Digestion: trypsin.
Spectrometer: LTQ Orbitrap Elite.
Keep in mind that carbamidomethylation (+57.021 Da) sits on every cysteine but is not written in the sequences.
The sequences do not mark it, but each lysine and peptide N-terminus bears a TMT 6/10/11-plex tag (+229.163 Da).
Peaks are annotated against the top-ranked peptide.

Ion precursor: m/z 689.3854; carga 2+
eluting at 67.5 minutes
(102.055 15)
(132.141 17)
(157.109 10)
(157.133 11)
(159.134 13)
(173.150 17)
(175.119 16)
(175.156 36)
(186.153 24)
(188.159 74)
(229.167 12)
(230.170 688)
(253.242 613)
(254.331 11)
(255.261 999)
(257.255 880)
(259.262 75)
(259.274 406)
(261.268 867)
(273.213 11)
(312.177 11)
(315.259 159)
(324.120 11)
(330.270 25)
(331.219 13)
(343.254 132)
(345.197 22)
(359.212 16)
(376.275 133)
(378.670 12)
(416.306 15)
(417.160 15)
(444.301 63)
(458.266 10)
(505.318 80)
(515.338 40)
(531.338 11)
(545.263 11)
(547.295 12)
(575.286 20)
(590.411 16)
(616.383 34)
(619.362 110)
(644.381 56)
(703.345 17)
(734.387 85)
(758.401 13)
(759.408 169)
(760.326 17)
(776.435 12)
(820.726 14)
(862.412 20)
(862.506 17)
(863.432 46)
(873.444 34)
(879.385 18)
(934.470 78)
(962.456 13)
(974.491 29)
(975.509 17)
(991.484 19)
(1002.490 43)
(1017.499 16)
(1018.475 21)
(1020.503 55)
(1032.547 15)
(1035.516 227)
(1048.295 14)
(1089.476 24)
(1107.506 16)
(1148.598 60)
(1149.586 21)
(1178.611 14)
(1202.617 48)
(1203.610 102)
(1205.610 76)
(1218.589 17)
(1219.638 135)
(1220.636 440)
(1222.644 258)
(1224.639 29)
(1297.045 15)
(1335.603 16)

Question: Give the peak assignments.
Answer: intact tag at 230.17; y7 at 1035.52; b5 at 759.41; a1 at 315.26; y1 at 376.28; b1 at 343.25; y3 at 619.36; y4 at 734.39; y2 at 505.32; y6 at 934.47; b2 at 444.30; b4 at 644.38; y5 at 863.43; b7 at 1002.49; b3 at 515.34; a4 at 616.38; b6 at 873.44; y7-H2O at 1017.50; a2 at 416.31; Imm-E at 102.06

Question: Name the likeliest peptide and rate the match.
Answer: ITAEDNEK, probability 0.99

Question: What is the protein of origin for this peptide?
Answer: Tropomyosin (MGAL_10B038529, A0A8B6F8B1), residues 153 to 160.

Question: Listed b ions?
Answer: b1, b2, b3, b4, b5, b6 and b7.

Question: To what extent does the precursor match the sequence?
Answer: Since the calculated m/z is 689.3849, the error works out to +0.7 ppm.